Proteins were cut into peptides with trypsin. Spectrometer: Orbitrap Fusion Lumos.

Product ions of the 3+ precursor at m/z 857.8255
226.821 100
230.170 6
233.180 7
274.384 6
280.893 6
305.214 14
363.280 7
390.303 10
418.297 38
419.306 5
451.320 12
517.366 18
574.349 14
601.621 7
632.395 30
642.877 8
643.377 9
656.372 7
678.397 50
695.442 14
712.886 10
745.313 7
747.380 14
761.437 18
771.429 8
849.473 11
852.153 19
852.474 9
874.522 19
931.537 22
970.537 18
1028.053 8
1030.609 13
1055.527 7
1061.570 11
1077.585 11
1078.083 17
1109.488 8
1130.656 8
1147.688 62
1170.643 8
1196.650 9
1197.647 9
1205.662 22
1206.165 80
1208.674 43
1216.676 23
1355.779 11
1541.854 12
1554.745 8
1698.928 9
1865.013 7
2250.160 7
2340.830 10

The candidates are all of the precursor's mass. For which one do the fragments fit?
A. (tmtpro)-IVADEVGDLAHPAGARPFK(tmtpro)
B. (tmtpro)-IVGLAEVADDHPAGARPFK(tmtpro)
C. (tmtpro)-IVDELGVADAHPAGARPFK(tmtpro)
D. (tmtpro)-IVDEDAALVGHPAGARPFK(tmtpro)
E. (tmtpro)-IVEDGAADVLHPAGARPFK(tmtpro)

Which one? C, (tmtpro)-IVDELGVADAHPAGARPFK(tmtpro). Ion matches (b and y): 14 for A, 10 for B, 22 for C, 13 for D and 11 for E.

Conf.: 0.99
Peak annotations: 1147.688 [y8] | 678.397 [y10++] | 418.297 [b1] | 632.395 [b3] | 1216.676 [b9] | 931.537 [b6] | 874.522 [b5] | 852.153 [parent-NH3+++] | 970.537 [y16++] | 517.366 [b2] | 761.437 [b4] | 1078.083 [y18++ isotope] | 305.214 [cleaved tag] | 695.442 [y3] | 574.349 [y8++] | 1030.609 [b7] | 1541.854 [y12] | 451.320 [y1] | 1077.585 [y18++] | 1355.779 [y10] | 849.473 [y14++] | 390.303 [a1] | 712.886 [b11++] | 643.377 [y9++ isotope] | 642.877 [y9++] | 771.429 [y12++] | 1130.656 [y8-NH3] | 1028.053 [y17++]